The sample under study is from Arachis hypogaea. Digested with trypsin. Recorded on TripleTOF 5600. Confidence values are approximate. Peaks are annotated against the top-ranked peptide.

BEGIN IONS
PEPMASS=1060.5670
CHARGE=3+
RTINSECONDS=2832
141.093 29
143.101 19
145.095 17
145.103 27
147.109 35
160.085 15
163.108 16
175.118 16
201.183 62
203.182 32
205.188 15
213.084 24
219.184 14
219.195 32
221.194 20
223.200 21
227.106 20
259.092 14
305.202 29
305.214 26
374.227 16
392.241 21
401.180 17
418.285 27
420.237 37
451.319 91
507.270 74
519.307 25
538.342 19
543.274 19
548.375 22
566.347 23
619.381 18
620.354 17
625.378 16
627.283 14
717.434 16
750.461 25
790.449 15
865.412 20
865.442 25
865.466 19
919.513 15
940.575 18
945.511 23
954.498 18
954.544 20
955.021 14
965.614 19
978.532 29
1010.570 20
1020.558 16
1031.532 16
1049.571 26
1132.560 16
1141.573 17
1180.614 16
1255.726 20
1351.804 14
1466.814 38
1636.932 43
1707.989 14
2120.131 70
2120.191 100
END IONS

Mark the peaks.
451.319 = y1, 566.347 = y2, 750.461 = y4, 1141.573 = y7, 965.614 = b3, 1351.804 = b7, 1466.814 = b8, 790.449 = b9++, 1636.932 = b10, 1707.989 = b11, 954.544 = b13++, 945.511 = b13-H2O++, 305.214 = intact tag

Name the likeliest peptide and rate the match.
(itraq8)-IK(itraq8)DGLTDDLGAEAMMMEALDK(itraq8) - 0.99

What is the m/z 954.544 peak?
Ion b13++ is the peak at m/z 954.544: the first 13 residues (IKDGLTDDLGAEA), charge 2+.

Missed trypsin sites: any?
missed=1; after K2.